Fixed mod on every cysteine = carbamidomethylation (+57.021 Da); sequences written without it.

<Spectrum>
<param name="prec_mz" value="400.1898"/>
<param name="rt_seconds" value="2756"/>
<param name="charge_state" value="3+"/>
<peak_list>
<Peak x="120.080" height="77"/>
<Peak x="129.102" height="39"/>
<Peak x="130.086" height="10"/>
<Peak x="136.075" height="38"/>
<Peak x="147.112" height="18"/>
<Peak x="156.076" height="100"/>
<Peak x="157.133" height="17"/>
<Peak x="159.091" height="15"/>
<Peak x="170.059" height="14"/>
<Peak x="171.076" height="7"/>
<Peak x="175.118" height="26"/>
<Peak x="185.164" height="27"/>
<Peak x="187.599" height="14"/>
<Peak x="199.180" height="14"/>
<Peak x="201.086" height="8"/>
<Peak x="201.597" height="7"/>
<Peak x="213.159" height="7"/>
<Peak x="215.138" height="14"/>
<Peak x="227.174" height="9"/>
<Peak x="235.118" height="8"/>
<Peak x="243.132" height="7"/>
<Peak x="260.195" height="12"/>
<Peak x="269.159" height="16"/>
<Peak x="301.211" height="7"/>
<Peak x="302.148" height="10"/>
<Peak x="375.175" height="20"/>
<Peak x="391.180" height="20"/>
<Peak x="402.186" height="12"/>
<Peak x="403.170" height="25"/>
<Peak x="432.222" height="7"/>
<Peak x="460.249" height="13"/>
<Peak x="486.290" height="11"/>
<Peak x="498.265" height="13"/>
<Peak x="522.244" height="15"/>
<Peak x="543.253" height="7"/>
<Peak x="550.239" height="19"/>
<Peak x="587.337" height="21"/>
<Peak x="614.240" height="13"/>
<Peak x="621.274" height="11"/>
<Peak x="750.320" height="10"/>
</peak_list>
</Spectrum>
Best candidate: QGPHFAEYLH
ID confidence: 0.55
Matched peaks:
  120.080 F immonium
  136.075 Y immonium
  156.076 y1+
  201.086 AE internal
  201.597 b4-H2O++
  235.118 PH internal
  269.159 y2+
  375.175 b7-H2O++
  402.186 b4-H2O+
  403.170 b4-NH3+
  432.222 y3+
  522.244 b9++
  543.253 y4-H2O+
  550.239 b5-NH3+
  621.274 b6-NH3+
  750.320 b7-NH3+

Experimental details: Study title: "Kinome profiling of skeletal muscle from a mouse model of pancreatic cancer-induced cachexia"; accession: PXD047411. The sample under study is from Mus musculus. Conditions of this sample: strain: C57BL/6J; material: quadriceps muscle; extract: multiplexed kinase inhibitor bead enrichment. The protease here was trypsin. MS instrument: Q Exactive HF | fragmentation: HCD.